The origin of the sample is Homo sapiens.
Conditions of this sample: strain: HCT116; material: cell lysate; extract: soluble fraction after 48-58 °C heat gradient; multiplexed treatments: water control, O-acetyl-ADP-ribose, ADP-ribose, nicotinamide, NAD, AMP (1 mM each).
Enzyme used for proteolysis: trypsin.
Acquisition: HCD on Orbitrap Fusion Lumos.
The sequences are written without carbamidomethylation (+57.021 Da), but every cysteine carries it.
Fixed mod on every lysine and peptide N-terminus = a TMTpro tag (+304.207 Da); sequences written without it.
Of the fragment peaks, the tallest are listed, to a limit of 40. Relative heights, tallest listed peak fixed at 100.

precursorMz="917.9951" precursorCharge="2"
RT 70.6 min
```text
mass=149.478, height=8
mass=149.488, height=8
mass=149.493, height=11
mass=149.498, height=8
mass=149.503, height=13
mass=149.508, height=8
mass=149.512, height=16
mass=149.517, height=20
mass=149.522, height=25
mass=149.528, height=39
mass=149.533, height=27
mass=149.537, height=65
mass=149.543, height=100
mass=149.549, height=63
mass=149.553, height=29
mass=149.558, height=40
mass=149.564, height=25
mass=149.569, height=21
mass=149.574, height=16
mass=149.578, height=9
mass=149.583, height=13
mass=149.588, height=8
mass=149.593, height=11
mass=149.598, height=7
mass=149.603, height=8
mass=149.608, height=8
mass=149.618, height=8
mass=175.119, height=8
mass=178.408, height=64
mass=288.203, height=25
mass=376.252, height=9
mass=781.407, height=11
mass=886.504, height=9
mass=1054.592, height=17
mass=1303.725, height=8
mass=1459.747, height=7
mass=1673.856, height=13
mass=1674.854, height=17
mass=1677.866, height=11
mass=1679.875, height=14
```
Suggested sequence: AFEEPELLAQDIR
Estimated probability: 45%
Other candidates: none of these (confidence 55%)
Measured neutral mass: 1833.976 Da
Explained peaks: 175.12 y1 | 288.20 y2 | 376.25 b1 | 781.41 b4 | 1054.59 y9 | 1459.75 y12